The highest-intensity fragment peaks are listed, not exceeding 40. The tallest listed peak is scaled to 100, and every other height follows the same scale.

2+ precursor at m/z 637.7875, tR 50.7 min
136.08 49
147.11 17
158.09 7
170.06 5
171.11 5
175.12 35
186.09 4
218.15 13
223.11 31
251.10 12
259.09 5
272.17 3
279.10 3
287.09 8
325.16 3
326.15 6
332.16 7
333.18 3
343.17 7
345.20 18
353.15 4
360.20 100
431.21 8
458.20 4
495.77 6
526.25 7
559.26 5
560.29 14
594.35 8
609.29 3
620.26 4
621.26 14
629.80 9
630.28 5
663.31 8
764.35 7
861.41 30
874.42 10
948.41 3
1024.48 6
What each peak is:
m/z 175.12: y1
m/z 526.25: y4
m/z 663.31: y5
m/z 332.16: y5^2+
m/z 764.35: y6
m/z 861.41: y7
m/z 431.21: y7^2+
m/z 1024.48: y8
m/z 251.10: b2
m/z 158.09: y1-17
m/z 223.11: a2
m/z 136.08: imm Y
Candidates:
1. SYYPTHMYGR (99%)
PTMs: none; Elemental formula: C58H79N15O16S; Mass error: +4.3 ppm; Share of listed intensity explained: 42%; Bond coverage: 6 of 9; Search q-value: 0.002; Observed mass: 1273.560 Da; Peptide ends: one end was not made by the enzyme; Order taken from the database: S1-Y2, M7-G9

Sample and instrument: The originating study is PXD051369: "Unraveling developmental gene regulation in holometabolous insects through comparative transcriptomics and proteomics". Sample source (organism): Bombyx mori. Sample details: material: whole animal; time: egg, freshly laid (white); stage: egg. Proteins were digested with trypsin. Which instrument and fragmentation? Orbitrap Exploris 480 and HCD.